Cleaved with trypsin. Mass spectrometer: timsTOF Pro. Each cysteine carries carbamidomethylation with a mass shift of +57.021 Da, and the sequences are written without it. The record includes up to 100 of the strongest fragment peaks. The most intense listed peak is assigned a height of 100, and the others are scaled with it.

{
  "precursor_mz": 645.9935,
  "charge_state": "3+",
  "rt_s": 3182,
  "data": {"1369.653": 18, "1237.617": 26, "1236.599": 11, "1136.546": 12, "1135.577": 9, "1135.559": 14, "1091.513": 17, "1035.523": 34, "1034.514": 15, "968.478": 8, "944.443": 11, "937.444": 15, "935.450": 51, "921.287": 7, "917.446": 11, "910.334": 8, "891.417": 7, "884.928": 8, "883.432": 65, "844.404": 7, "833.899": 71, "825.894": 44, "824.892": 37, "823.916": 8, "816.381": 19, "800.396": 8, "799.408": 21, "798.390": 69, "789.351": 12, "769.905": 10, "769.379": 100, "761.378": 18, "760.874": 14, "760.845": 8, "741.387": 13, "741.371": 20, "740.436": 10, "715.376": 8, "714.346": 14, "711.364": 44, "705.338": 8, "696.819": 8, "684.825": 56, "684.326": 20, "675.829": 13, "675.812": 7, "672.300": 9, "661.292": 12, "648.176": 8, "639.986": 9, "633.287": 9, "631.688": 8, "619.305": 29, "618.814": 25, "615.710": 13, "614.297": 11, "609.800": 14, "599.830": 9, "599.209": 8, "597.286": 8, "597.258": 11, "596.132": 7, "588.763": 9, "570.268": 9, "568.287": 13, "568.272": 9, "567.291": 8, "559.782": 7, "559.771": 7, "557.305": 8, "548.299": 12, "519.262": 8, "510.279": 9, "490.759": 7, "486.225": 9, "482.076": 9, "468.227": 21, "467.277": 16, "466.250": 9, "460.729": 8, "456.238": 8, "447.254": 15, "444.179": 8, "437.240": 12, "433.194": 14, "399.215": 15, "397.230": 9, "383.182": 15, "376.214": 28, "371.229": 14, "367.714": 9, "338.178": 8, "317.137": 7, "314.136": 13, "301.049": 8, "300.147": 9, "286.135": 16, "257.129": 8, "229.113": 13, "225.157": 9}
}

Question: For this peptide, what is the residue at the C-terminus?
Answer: Lysine, symbol K.

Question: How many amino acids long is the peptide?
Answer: The peptide has 18 residues.

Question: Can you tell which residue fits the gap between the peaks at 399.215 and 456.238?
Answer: The separation is 57.023, consistent with glycine (G) at residue mass 57.021.

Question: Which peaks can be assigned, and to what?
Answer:
376.21  y3
447.25  y4
548.30  y5
711.36  y6
798.39  y7
935.45  y8
468.23  y8^2
1034.51  y9
1135.58  y10
568.29  y10^2
1236.60  y11
618.81  y11^2
684.33  y12^2
769.38  y14^2
833.90  y15^2
883.43  y16^2
399.22  b4
456.24  b5
917.45  y8-H2O
559.77  y10-NH3^2
609.80  y11-H2O^2
675.81  y12-NH3^2
760.87  y14-NH3^2
824.89  y15-H2O^2
639.99  precursor-H2O^3
968.48  precursor^2
286.14  int VEG
338.18  int TVH
761.38  y14-NH3^2 isotope

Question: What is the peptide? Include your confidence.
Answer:
1) GIVEGLMTTVHSYTATQK: firm, 99%